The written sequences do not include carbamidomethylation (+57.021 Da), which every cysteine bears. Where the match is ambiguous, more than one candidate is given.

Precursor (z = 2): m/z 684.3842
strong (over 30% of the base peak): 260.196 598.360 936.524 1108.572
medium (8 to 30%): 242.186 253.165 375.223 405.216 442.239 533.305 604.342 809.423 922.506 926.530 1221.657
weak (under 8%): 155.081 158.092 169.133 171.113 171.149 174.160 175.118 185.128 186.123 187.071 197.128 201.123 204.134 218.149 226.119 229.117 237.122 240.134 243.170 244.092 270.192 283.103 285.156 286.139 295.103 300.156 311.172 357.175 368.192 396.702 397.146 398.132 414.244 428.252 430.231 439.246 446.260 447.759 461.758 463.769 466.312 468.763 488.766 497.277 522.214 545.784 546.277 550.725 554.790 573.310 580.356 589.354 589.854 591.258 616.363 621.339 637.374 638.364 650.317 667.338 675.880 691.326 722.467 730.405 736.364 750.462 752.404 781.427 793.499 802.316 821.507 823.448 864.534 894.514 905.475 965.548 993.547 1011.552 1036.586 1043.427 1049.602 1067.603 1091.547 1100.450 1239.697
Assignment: GDLRPVNGLADIK
Posterior probability: 99%
Molecular formula: C59H102N18O19; Mass error: -2.2 ppm; Intensity explained: 68%; Backbone bonds with an ion: 10 of 12; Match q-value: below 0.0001; Protein: Adenylate kinase (adk-1, Q5LW36); Protein positions: 190-202; Organism: Ruegeria pomeroyi
Peak labels:
PV-CO internal	169.133
GL internal	171.113
LA internal	185.128
AD internal	187.071
PV internal	197.128
DL-CO internal	201.123
DL internal	229.117
y2-H2O	242.186
y2-NH3	243.170
y2	260.196
LR internal	270.192
NGL internal	285.156
b3	286.139
LAD internal	300.156
b6-NH3^2	311.172
GLAD internal	357.175
b7-NH3^2	368.192
y3	375.223
b8-NH3^2	396.702
b8^2	405.216
a4	414.244
y4-H2O	428.252
b4	442.239
y4	446.260
b9^2	461.758
y9^2	463.769
LRPV internal	466.312
b10-NH3^2	488.766
b10^2	497.277
y10-NH3^2	533.305
b11-H2O^2	545.784
b11-NH3^2	546.277
b11^2	554.790
y11-H2O^2	589.354
y11^2	598.360
y6	616.363
b6-NH3	621.339
b6	638.364
y7	730.405
b7	752.404
a8	781.427
b8	809.423
a9	894.514
b9-NH3	905.475
b9	922.506
y9	926.530
a10	965.548
b10	993.547
b11-NH3	1091.547
b11	1108.572
b12	1221.657

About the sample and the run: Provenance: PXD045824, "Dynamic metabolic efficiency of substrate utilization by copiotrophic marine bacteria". Organisms in this study: Alteromonas macleodii and Ruegeria pomeroyi DSS-3. The peptides come from proteins digested with trypsin. The mass spectrometer was Orbitrap Fusion.